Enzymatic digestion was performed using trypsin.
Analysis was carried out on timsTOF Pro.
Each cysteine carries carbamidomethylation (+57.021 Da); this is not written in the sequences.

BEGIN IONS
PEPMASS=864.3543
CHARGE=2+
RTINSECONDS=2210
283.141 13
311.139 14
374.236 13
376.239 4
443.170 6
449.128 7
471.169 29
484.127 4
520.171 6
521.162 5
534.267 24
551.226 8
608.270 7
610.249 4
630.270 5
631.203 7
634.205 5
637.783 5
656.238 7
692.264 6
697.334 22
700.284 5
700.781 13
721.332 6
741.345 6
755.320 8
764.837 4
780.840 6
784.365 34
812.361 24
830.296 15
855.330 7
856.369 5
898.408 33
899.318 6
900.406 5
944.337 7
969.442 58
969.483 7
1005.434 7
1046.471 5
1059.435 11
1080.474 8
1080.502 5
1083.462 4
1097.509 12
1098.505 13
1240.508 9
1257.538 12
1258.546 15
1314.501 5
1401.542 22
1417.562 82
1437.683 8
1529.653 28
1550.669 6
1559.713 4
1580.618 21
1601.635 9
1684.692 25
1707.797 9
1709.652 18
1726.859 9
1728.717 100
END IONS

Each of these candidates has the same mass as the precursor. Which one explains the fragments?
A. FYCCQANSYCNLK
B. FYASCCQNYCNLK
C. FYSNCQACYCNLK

Answer A: FYCCQANSYCNLK. Ion matches (b and y): 15 for A, 6 for B and 6 for C.

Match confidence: very strong, 99%
Fragment annotation:
283.141: a2
311.139: b2
374.236: y3
443.170: a3
449.128: internal-CCQ
471.169: b3
534.267: y4
551.226: internal-YCNL
631.203: b4
697.334: y5
700.284: y11-H2O++
700.781: y11-NH3++
784.365: y6
830.296: b6
898.408: y7
944.337: b7
969.442: y8
1080.474: y9-NH3
1097.509: y9
1098.505: y9 isotope
1240.508: y10-NH3
1257.538: y10
1258.546: y10 isotope
1417.562: y11
1580.618: y12